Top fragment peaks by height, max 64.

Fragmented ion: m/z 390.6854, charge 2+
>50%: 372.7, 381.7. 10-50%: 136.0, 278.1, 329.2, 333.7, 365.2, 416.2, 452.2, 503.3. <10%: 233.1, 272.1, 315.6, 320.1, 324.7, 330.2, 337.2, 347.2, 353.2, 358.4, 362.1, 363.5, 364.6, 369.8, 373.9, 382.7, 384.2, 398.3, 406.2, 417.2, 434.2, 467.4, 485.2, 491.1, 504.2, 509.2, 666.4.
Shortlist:
1) GGYSSGPR (prob. 0.99)
Chemical formula: C32H49N11O12 | Theoretical neutral mass: 779.3562 Da | Precursor error: +0.0 ppm | Explained intensity: 79% | Measured neutral mass: 779.356 Da | Order not fixed by the main ion series: P7-R8
Ions assigned: Y immonium at 136.0, y2 at 272.1, b3 at 278.1, y6-H2O++ at 324.7, y3 at 329.2, y6++ at 333.7, a4 at 337.2, b4-H2O at 347.2, b4 at 365.2, precursor-H2O++ at 381.7, y4 at 416.2, y4 isotope at 417.2, b5-H2O at 434.2, b5 at 452.2, y5 at 503.3, y5 isotope at 504.2, b6 at 509.2, y6 at 666.4

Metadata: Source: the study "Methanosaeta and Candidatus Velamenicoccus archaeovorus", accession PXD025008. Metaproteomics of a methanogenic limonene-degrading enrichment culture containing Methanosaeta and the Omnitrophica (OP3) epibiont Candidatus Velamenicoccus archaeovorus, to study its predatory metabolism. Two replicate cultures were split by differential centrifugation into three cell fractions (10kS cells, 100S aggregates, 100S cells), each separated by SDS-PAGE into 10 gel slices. Differential ultracentrifugation (10 000 S and 100 S), protein extraction, SDS-PAGE with 10 slices per lane, in-gel trypsin digestion, C18 ZipTip cleanup, Easy-nLC II nano-HPLC with LTQ Orbitrap Velos MS/MS. Experimental condition: run type: fraction series; organism: Methanosaeta and Candidatus Velamenicoccus archaeovorus (enrichment culture); material: cells; medium: methanogenic medium with limonene as carbon source; fraction: gel slice 01. The enzyme used for digestion was trypsin. Acquisition details: instrument LTQ Orbitrap Velos, fragmentation CID. Fragments were measured at unit resolution, so match them within 0.5 m/z.